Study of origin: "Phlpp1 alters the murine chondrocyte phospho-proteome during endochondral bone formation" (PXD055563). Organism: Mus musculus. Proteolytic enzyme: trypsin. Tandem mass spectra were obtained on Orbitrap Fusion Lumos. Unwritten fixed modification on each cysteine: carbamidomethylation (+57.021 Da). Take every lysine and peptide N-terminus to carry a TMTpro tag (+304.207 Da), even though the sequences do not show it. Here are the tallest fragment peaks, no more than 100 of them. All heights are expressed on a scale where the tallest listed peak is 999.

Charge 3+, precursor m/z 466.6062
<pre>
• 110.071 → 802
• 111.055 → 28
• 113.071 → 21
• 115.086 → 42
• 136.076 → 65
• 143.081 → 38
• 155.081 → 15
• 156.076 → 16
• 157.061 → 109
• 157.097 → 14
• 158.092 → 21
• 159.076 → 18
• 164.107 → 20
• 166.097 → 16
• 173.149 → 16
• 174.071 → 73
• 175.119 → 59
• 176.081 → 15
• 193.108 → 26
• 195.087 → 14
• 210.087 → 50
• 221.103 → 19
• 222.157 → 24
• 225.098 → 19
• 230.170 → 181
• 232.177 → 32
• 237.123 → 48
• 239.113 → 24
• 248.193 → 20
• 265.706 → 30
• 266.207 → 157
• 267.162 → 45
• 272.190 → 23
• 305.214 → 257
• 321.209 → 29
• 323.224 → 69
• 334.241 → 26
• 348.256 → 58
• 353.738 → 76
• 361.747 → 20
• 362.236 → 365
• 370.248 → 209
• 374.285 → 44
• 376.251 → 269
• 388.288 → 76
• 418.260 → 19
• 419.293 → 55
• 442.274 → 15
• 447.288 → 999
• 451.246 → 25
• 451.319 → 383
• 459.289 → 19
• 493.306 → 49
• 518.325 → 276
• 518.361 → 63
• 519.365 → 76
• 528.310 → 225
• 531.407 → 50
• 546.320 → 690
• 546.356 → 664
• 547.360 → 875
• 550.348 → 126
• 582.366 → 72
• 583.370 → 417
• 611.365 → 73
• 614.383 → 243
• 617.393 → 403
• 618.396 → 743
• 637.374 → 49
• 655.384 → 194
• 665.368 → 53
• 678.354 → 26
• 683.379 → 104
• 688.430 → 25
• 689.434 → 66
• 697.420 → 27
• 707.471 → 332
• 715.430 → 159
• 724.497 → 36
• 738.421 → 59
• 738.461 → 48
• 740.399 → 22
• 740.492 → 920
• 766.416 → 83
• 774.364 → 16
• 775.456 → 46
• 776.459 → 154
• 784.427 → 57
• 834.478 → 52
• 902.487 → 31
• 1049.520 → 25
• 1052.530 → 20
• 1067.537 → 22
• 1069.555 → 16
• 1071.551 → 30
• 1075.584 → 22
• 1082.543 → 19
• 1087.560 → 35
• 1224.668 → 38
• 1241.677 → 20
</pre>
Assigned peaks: [(451.319, "y1 +K"), (614.383, "y2 +Y"), (715.430, "y3 +T"), (362.236, "b1 +G"), (459.289, "b2 +P"), (546.320, "b3 +S"), (683.379, "b4 +H"), (784.427, "b5 +T"), (697.420, "y3-H2O"), (834.478, "y4-H2O"), (528.310, "b3-H2O"), (665.368, "b4-H2O"), (766.416, "b5-H2O"), (334.241, "a1"), (518.325, "a3"), (655.384, "a4"), (110.071, "immonium H"), (136.076, "immonium Y"), (305.214, "intact tag")]
Proposed sequence: GPSHTYK
How sure: very strong
Chemical formula: C51[13C]14H102N12[15N]4O17 | Calculated monoisotopic mass: 1396.7960 Da | Share of listed intensity explained: 31% | Cleavages seen: 6 of 6 | From protein: Fibronectin type III domain-containing protein 3B (Fndc3b, Q6NWW9) | Protein's organism: Mus musculus | Neutral mass: 1396.797 Da | Order taken from the database: none